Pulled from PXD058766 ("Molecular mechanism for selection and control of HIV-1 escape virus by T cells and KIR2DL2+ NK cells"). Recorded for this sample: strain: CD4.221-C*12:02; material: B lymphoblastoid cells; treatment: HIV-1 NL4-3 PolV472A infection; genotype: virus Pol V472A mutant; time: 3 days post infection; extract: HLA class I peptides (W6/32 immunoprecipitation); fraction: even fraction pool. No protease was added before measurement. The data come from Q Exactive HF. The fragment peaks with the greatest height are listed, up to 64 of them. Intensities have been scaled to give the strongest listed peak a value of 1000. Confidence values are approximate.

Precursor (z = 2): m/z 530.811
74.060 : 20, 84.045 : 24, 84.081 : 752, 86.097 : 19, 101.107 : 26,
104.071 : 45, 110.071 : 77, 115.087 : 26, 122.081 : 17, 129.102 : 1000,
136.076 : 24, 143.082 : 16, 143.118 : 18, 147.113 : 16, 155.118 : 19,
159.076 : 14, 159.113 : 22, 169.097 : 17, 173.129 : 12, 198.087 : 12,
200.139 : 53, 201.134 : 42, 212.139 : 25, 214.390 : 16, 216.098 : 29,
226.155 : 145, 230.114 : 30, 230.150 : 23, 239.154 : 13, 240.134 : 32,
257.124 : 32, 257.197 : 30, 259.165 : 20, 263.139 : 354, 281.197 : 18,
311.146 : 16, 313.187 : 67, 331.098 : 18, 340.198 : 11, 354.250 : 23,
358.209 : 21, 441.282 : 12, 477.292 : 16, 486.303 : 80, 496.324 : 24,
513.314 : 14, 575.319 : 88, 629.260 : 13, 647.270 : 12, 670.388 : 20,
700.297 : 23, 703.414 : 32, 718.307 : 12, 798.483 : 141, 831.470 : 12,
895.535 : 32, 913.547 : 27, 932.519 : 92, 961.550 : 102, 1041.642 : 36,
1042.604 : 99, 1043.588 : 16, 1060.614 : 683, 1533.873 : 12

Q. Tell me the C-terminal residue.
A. The residue is phenylalanine (F).

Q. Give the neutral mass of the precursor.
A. By the relation M = (m/z − 1.00728) × 2, M is 1059.607 Da.

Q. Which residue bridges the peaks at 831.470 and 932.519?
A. The gap equals 101.049 and corresponds to threonine (T), which has a residue mass of 101.048.

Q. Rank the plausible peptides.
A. KTQKPSKPF
Conf.: confident

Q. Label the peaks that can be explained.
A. {"immonium T": 74.060, "immonium Q-NH3": 84.045, "immonium K-NH3": 84.081, "a1": 101.107, "b2-H2O": 212.139, "b2": 230.150, "y2": 263.139, "b3-H2O": 340.198, "b3": 358.209, "b4": 486.303, "y5": 575.319, "b6": 670.388, "y6": 703.414, "b7": 798.483, "y7": 831.470, "b8": 895.535, "y8": 932.519, "parent": 1060.614}

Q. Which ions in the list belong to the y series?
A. y2, y5, y6, y7 and y8.